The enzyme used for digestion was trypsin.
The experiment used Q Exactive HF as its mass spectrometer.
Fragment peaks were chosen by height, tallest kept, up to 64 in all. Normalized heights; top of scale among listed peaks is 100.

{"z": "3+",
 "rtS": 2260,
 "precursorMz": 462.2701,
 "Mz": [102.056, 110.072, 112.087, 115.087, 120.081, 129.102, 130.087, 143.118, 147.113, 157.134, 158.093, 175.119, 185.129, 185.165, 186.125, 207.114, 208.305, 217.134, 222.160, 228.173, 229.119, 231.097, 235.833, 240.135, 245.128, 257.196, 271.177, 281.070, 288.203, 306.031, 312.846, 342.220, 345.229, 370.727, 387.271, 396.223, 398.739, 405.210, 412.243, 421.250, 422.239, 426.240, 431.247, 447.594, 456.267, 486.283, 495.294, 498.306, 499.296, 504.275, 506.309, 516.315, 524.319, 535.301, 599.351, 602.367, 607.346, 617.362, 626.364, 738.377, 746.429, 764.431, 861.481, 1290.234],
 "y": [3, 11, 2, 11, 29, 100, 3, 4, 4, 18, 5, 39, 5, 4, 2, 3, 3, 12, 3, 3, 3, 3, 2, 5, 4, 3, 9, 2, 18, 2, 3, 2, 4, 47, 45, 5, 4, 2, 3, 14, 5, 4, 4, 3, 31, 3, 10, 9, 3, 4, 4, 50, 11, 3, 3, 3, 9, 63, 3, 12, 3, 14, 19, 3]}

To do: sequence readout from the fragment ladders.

Given a precursor m/z of 462.2701 and a charge of 3+, the neutral mass equals 1383.788 Da.

y series, C-terminal residue first, counted from water plus a proton (19.018):
y1 175.119: +156.101 = R
y2 288.203: +113.084 = L/I
y3 387.271: +99.068 = V
y4 516.315: +129.044 = E
y5 617.362: +101.047 = T
y6 764.431: +147.069 = F
y7 861.481: +97.050 = P
Remaining mass between the last y ion and MH+: 523.31 = a gap that this step does not resolve

Stepping through the b ions from the N-terminus, beginning from a proton (1.007):
b? 396.223: +395.216 = a gap that this step does not resolve
b? 524.319: +128.096 = K

These singly charged ions give only part of the sequence: {395.216}KPFTEVLR. I and L are not distinguished.

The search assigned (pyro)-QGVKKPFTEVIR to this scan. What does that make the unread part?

395.216: (pyro)-QGVK, 395.217 by calculation
The whole peptide comes to 1383.787 Da, against 1383.788 measured.

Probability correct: 99%
Interpreted peaks:
m/z 102.056: imm. E
m/z 112.087: imm. R-NH3
m/z 120.081: imm. F
m/z 158.093: y1-NH3+
m/z 175.119: y1+
m/z 217.134: int PF-CO
m/z 229.119: int EV
m/z 231.097: int TE
m/z 240.135: a3+
m/z 245.128: int PF
m/z 257.196: int KK
m/z 271.177: y2-NH3+
m/z 288.203: y2+
m/z 387.271: y3+
m/z 396.223: b4+
m/z 422.239: y7-H2O++
m/z 426.240: b8-H2O++
m/z 431.247: y7++
m/z 456.267: prec-H2O+++
m/z 486.283: y8-H2O++
m/z 495.294: y8++
m/z 498.306: y4-H2O+
m/z 506.309: b5-H2O+
m/z 516.315: y4+
m/z 524.319: b5+
m/z 599.351: y5-H2O+
m/z 617.362: y5+
m/z 764.431: y6+
m/z 861.481: y7+